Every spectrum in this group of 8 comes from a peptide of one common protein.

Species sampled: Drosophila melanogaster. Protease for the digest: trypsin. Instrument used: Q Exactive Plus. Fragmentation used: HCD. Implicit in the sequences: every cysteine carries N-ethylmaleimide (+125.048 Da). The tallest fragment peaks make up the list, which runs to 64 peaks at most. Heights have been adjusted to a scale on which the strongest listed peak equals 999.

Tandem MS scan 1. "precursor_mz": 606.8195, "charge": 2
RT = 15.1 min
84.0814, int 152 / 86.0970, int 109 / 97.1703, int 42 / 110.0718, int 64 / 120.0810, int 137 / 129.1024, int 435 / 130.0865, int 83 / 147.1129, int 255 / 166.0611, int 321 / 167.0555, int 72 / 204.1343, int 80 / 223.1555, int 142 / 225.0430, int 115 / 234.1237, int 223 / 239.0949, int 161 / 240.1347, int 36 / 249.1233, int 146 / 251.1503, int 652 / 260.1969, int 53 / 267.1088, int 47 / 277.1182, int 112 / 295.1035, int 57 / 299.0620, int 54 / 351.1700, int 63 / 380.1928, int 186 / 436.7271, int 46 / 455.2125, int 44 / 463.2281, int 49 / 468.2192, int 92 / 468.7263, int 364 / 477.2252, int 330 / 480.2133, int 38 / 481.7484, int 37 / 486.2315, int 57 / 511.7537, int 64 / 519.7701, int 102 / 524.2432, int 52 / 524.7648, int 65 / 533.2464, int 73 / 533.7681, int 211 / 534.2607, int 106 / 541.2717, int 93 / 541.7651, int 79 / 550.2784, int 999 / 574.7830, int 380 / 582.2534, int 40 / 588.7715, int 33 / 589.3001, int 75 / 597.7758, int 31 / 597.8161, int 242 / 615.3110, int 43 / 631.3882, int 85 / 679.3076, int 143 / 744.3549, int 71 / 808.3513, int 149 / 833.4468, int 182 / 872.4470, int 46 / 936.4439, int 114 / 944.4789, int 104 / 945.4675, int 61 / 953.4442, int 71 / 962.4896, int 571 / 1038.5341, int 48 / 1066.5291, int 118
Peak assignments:
  147.1129 y1
  260.1969 y2
  631.3882 y5
  833.4468 y7
  962.4896 y8
  481.7484 y8 2+
  550.2784 y9 2+
  251.1503 b2
  380.1928 b3
  582.2534 b5
  953.4442 b8
  477.2252 b8 2+
  1066.5291 b9
  533.7681 b9 2+
  129.1024 y1-H2O
  130.0865 y1-NH3
  944.4789 y8-H2O
  945.4675 y8-NH3
  541.2717 y9-H2O 2+
  541.7651 y9-NH3 2+
  468.2192 b8-H2O 2+
  524.7648 b9-H2O 2+
  223.1555 a2
  1038.5341 a9
  597.8161 parent-H2O 2+
  267.1088 int. HE
  84.0814 imm K-NH3
  86.0970 imm L/I
  110.0718 imm H
Sequences that fit: {"IHESDRNTIK": 0.99}
Further peaks fit a co-eluting peptide: FEKEAQEM[Oxidation]GK/2 at m/z 606.78, with y2 204.1343, b2 277.1182, y3 351.1700, y4 480.2133, y6 679.3076, y7 808.3513, y8 936.4439

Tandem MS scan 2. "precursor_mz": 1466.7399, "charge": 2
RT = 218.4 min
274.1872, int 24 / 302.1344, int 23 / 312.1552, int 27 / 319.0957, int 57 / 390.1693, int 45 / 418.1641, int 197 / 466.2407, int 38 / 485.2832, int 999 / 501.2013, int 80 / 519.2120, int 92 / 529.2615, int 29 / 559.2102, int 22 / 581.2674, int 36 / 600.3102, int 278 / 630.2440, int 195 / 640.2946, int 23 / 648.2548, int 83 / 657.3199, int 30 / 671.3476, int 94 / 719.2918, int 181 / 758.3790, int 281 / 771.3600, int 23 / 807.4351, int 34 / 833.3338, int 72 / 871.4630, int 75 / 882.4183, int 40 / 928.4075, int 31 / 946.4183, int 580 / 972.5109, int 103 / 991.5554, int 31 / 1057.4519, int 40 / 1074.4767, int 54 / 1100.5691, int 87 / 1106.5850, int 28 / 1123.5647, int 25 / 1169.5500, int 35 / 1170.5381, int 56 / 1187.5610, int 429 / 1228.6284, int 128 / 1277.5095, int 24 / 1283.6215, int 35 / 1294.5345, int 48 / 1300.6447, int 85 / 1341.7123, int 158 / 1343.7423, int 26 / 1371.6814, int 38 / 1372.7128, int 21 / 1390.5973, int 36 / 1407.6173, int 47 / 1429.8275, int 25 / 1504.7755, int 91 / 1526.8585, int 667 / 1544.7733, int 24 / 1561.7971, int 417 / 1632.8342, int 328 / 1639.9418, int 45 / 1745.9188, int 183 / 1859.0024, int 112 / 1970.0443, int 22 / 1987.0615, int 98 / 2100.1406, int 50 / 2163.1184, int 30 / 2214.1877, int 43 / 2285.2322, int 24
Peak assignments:
  274.1872 y2
  485.2832 y4
  600.3102 y5
  671.3476 y6
  758.3790 y7
  871.4630 y8
  972.5109 y9
  1100.5691 y10
  1228.6284 y11
  1341.7123 y12
  1504.7755 y13
  1561.7971 y14
  1632.8342 y15
  1745.9188 y16
  1859.0024 y17
  1987.0615 y18
  2100.1406 y19
  2214.1877 y20
  2285.2322 y21
  319.0957 b2
  418.1641 b3
  519.2120 b4
  648.2548 b5
  719.2918 b6
  833.3338 b7
  946.4183 b8
  1074.4767 b9
  1187.5610 b10
  1300.6447 b11
  1371.6814 b12
  1544.7733 y14-NH3
  1970.0443 y18-NH3
  501.2013 b4-H2O
  630.2440 b5-H2O
  882.4183 b8-CH4SO
  928.4075 b8-H2O
  1057.4519 b9-NH3
  1123.5647 b10-CH4SO
  1169.5500 b10-H2O
  1170.5381 b10-NH3
  1283.6215 b11-NH3
  390.1693 a3
  302.1344 int. TEA
Sequences that fit: {"[Acetyl]-M[Oxidation]EVTEANLQLLAGYLQQTLSADPNVR": 0.99}

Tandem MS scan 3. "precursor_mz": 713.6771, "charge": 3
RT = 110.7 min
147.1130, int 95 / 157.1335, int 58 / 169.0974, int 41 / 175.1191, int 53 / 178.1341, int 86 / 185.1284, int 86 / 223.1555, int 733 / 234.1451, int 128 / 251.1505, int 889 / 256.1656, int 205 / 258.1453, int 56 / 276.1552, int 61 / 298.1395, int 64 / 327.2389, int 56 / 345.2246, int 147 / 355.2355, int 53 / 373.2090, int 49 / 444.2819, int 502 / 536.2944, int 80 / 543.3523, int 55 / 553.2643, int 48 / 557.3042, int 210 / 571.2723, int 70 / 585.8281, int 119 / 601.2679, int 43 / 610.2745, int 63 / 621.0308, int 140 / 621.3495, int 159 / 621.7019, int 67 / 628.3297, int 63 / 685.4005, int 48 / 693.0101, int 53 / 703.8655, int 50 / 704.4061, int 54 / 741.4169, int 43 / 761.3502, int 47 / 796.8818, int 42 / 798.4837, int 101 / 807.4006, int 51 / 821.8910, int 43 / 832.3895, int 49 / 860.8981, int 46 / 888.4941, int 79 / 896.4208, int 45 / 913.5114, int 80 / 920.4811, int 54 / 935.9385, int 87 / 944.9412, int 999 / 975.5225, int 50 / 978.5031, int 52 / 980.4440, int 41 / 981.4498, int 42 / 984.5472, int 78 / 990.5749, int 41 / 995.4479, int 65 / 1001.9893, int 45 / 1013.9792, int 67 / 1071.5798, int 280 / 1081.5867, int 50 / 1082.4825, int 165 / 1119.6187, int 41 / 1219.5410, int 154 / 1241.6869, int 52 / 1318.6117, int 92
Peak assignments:
  147.1130 y1
  276.1552 y2
  761.3502 y6
  832.3895 y7
  995.4479 y8
  1082.4825 y9
  1219.5410 y10
  610.2745 y10 2+
  1318.6117 y11
  860.8981 y15 2+
  896.4208 y16 2+
  944.9412 y17 2+
  251.1505 b2
  920.4811 b9
  258.1453 y2-H2O
  601.2679 y10-H2O 2+
  935.9385 y17-H2O 2+
  223.1555 a2
  169.0974 int. PA
  298.1395 int. PAE
  373.2090 int. SSVV
  571.2723 int. PAESSV
Sequences that fit: {"HLPAESSVVHSYAACSVEK": 0.99}

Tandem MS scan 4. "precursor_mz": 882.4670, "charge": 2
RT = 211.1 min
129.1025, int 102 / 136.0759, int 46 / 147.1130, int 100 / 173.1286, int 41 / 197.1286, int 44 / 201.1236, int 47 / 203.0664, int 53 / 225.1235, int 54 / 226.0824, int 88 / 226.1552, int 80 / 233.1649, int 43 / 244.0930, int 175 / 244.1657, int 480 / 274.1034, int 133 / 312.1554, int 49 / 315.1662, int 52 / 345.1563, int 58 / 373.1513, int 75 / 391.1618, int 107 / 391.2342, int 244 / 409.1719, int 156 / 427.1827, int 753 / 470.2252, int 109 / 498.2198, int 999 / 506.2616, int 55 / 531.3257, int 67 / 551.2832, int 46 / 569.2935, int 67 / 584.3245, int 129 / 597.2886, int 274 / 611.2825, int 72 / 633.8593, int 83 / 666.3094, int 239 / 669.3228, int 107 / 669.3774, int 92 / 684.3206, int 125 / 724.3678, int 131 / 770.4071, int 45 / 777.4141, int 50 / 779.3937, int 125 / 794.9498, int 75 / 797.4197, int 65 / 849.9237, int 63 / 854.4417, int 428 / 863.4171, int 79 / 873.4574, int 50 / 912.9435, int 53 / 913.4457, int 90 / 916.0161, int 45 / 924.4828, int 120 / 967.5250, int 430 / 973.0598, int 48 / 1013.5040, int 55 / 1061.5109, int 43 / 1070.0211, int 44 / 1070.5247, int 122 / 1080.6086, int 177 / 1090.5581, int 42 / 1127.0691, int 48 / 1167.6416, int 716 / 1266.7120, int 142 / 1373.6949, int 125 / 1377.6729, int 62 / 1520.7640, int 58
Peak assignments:
  147.1130 y1
  244.1657 y2
  391.2342 y3
  506.2616 y4
  669.3228 y5
  854.4417 y7
  1080.6086 y9
  1167.6416 y10
  584.3245 y10 2+
  1266.7120 y11
  633.8593 y11 2+
  669.3774 y12 2+
  770.4071 y14 2+
  225.1235 b2
  312.1554 b3
  427.1827 b4
  498.2198 b5
  597.2886 b6
  684.3206 b7
  1373.6949 b13
  1520.7640 b14
  129.1025 y1-H2O
  226.1552 y2-H2O
  409.1719 b4-H2O
  666.3094 b7-H2O
  779.3937 b8-H2O
  197.1286 a2
  470.2252 a5
  569.2935 a6
  873.4574 parent-H2O 2+
  173.1286 int. LS-CO
  201.1236 int. LS
  203.0664 int. SD
  274.1034 int. SDA
  136.0759 imm Y
Sequences that fit: {"[Gln->pyro-Glu]-QLSDAVSIIGKYDFPK": 0.99}

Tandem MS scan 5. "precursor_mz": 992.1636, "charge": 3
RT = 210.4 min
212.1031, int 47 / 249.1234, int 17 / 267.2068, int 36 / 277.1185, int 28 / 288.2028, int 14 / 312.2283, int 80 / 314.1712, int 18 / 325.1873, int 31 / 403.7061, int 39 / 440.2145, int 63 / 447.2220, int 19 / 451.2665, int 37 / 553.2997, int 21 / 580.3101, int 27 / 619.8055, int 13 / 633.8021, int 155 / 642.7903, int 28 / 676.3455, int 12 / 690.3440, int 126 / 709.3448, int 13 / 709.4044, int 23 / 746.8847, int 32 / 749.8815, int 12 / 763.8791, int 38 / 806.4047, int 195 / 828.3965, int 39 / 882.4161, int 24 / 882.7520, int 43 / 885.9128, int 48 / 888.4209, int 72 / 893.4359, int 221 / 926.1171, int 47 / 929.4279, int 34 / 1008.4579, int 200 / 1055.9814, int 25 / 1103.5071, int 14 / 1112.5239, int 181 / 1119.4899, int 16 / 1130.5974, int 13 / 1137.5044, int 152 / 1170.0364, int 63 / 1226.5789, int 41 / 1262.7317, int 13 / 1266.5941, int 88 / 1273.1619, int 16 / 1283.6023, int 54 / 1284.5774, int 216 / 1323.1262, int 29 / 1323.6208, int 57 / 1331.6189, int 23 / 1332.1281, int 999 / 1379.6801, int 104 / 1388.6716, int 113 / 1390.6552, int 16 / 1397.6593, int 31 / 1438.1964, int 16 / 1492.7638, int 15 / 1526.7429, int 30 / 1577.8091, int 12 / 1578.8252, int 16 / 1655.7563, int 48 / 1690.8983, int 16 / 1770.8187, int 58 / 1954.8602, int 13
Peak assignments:
  288.2028 y2
  451.2665 y3
  580.3101 y4
  709.3448 y5
  806.4047 y6
  403.7061 y6 2+
  893.4359 y7
  447.2220 y7 2+
  1008.4579 y8
  1137.5044 y9
  1284.5774 y10
  642.7903 y10 2+
  1397.6593 y11
  1655.7563 y13
  1954.8602 y16
  1055.9814 y17 2+
  1112.5239 y18 2+
  1170.0364 y19 2+
  1226.5789 y20 2+
  1283.6023 y21 2+
  1332.1281 y22 2+
  888.4209 y22 3+
  1388.6716 y23 2+
  926.1171 y23 3+
  1438.1964 y24 2+
  312.2283 b3
  1577.8091 b14
  1690.8983 b15
  1119.4899 y9-H2O
  1323.1262 y22-H2O 2+
  1323.6208 y22-NH3 2+
  212.1031 int. PN
  249.1234 int. FE-CO
  277.1185 int. FE
  325.1873 int. IPN
  440.2145 int. PNLD
  553.2997 int. PNLDI
  709.4044 int. PNLDIR
  1578.8252 b14 isotope
Sequences that fit: {"VVIPNLDIRPSDEEIFEDSPEEYIR": 0.99}

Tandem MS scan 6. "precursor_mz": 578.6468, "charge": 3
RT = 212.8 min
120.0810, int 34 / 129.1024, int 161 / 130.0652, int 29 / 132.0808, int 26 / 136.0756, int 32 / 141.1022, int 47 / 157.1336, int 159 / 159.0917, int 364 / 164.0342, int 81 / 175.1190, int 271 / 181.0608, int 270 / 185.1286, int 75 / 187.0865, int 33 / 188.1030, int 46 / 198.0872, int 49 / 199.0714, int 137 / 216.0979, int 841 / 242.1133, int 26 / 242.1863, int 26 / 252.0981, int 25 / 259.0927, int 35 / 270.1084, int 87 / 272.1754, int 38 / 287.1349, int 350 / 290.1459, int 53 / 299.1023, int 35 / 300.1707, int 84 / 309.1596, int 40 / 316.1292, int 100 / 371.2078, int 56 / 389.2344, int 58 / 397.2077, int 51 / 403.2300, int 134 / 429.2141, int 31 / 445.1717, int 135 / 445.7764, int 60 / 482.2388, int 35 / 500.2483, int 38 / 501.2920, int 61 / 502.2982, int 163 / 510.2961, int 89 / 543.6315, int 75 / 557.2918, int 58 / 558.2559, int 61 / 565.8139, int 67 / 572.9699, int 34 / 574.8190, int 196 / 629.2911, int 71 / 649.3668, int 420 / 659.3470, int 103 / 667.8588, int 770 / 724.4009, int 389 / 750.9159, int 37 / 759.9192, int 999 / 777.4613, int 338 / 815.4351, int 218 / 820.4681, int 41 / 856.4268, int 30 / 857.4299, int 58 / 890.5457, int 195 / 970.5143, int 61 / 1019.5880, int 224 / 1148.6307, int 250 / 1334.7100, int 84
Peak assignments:
  175.1190 y1
  290.1459 y2
  403.2300 y3
  502.2982 y4
  649.3668 y5
  777.4613 y6
  389.2344 y6 2+
  890.5457 y7
  445.7764 y7 2+
  1019.5880 y8
  510.2961 y8 2+
  1148.6307 y9
  574.8190 y9 2+
  1334.7100 y10
  667.8588 y10 2+
  724.4009 y11 2+
  759.9192 y12 2+
  216.0979 b2
  287.1349 b3
  501.2920 y8-H2O 2+
  565.8139 y9-H2O 2+
  659.3470 y10-NH3 2+
  750.9159 y12-H2O 2+
  815.4351 y13-NH3 2+
  198.0872 b2-H2O
  199.0714 b2-NH3
  270.1084 b3-NH3
  188.1030 a2
  572.9699 parent-NH3 3+
  157.1336 int. AL-CO
  185.1286 int. AL
  242.1863 int. IK
  259.0927 int. EE
  272.1754 int. LW-CO
  300.1707 int. LW
  316.1292 int. WE
  371.2078 int. ALW
  429.2141 int. LWE
  445.1717 int. WEE
  500.2483 int. ALWE
  558.2559 int. LWEE
  120.0810 imm F
  159.0917 imm W
Sequences that fit: {"SQALWEEIKFVLDR": 0.99}

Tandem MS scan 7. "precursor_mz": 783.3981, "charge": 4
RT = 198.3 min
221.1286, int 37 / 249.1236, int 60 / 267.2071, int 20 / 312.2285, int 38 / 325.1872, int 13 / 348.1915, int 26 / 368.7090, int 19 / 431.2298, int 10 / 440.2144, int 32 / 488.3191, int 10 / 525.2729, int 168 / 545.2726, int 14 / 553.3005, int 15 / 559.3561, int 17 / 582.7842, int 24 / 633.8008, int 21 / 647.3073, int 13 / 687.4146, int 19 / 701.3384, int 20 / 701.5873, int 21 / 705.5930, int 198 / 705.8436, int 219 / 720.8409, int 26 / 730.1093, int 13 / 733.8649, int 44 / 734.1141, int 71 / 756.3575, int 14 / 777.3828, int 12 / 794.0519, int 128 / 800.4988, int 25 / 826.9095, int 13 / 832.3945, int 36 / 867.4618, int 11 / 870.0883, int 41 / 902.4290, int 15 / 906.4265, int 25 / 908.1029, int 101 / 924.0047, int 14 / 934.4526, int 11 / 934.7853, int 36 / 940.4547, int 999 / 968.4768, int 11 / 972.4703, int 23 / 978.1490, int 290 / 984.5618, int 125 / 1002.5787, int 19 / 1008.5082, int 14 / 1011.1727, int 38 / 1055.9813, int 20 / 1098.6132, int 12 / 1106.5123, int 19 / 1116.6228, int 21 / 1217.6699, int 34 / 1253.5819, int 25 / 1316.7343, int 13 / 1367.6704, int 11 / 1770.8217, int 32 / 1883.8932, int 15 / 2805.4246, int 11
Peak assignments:
  368.7090 y5 2+
  525.2729 y8 2+
  582.7842 y9 2+
  647.3073 y10 2+
  720.8409 y11 2+
  777.3828 y12 2+
  906.4265 y14 2+
  1055.9813 y17 2+
  756.3575 y18 3+
  794.0519 y19 3+
  832.3945 y20 3+
  870.0883 y21 3+
  908.1029 y22 3+
  940.4547 y23 3+
  705.5930 y23 4+
  978.1490 y24 3+
  733.8649 y24 4+
  1011.1727 y25 3+
  312.2285 b3
  325.1872 int. IPN
  440.2144 int. PNLD
  553.3005 int. PNLDI
  705.8436 y23 4+ isotope
  734.1141 y24 4+ isotope
Sequences that fit: {"VVIPNLDIRPSDEEIFEDSPEEYIRR": 0.99}

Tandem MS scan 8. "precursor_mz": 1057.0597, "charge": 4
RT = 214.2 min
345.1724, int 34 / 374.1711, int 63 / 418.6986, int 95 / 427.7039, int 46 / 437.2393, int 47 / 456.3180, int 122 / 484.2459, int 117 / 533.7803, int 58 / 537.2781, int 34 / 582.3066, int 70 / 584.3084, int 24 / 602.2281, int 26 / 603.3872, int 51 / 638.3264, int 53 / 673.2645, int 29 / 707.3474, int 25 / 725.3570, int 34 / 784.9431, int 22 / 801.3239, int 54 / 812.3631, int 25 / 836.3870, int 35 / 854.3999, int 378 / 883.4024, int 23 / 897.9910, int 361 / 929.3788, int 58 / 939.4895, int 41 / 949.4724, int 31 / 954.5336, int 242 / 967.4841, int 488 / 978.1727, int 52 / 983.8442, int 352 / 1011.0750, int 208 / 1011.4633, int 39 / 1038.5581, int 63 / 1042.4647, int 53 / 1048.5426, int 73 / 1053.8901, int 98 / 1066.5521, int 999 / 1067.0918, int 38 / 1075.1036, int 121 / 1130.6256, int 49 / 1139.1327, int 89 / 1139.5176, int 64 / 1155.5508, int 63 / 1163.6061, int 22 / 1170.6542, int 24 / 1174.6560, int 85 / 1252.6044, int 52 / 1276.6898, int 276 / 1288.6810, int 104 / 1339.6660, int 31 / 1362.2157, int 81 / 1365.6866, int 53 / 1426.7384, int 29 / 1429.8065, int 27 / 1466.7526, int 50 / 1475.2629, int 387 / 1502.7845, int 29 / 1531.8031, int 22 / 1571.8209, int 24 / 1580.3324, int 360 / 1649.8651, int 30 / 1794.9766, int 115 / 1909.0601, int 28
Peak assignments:
  456.3180 y4
  603.3872 y5
  1170.6542 y10
  784.9431 y13 2+
  1794.9766 y15
  897.9910 y15 2+
  954.5336 y16 2+
  1011.0750 y17 2+
  1075.1036 y18 2+
  1139.1327 y19 2+
  1174.6560 y20 2+
  1288.6810 y21 2+
  1362.2157 y22 2+
  1426.7384 y23 2+
  1475.2629 y24 2+
  983.8442 y24 3+
  1531.8031 y25 2+
  1580.3324 y26 2+
  1053.8901 y26 3+
  537.2781 b5
  638.3264 b6
  725.3570 b7
  854.3999 b8
  427.7039 b8 2+
  967.4841 b9
  484.2459 b9 2+
  1066.5521 b10
  533.7803 b10 2+
  1163.6061 b11
  582.3066 b11 2+
  1276.6898 b12
  1502.7845 b14
  1649.8651 b15
  1130.6256 y19-NH3 2+
  1466.7526 y24-NH3 2+
  1571.8209 y26-NH3 2+
  707.3474 b7-H2O
  836.3870 b8-H2O
  418.6986 b8-H2O 2+
  949.4724 b9-H2O
  1048.5426 b10-H2O
  939.4895 a9
  1038.5581 a10
  374.1711 int. PEF
  437.2393 int. PLPE
  584.3084 int. PLPEF
  602.2281 int. PEFC
  673.2645 int. PEFCA
  801.3239 int. PEFCAQ
  812.3631 int. PLPEFC
Sequences that fit: {"HGITQTSELVPLPEFCAQQIIPELERPNINEFPVLK": 0.99}

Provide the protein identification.
Exportin-2 (Cse1, Q9XZU1).

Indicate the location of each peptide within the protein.
MEVTEANLQLLAGYLQQTLSADPNVR (1-26), IHESDRNTIK (87-96), QLSDAVSIIGKYDFPK (113-128), SQALWEEIKFVLDR (169-182), VVIPNLDIRPSDEEIFEDSPEEYIR (350-374), VVIPNLDIRPSDEEIFEDSPEEYIRR (350-375), HGITQTSELVPLPEFCAQQIIPELERPNINEFPVLK (449-484), HLPAESSVVHSYAACSVEK (513-531).

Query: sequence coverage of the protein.
147 of 975 residues covered (15%).